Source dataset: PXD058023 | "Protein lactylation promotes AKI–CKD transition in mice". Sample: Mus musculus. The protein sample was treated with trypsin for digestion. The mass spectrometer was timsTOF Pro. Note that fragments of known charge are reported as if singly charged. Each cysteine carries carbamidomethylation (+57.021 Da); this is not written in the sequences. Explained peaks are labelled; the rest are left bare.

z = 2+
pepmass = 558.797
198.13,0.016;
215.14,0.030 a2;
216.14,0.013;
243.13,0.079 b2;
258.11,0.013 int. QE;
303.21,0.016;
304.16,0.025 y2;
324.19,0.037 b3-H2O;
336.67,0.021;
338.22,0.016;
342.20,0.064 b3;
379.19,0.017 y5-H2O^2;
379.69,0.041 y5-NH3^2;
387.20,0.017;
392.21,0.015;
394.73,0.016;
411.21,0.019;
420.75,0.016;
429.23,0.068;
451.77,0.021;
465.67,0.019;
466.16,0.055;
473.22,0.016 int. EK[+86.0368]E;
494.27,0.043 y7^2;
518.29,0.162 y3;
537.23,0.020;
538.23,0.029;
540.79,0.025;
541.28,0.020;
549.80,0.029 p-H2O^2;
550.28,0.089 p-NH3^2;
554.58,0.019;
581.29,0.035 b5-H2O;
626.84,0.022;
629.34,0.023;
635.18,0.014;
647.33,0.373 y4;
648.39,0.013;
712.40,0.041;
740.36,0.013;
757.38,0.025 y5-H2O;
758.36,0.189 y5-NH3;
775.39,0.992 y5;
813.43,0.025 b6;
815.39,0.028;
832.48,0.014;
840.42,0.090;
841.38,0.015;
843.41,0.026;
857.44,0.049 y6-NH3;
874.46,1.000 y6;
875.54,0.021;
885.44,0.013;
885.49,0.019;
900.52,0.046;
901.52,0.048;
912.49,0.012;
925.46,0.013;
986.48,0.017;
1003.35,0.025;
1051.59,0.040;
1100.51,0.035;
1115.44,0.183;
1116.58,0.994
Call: EIVQEK[+86.0368]ER - 90%
Modified residues: hydroxyisobutyrylation on K6 | Elemental formula: C47H81N13O18 | Theoretical neutral mass: 1115.5823 Da | Share of listed intensity explained: 60% | Bond coverage: 6 of 7 | From protein: LIM and calponin homology domains-containing protein 1 (Limch1, Q3UH68) | Protein's organism: Mus musculus | Order not shown by the fragments: E7-R8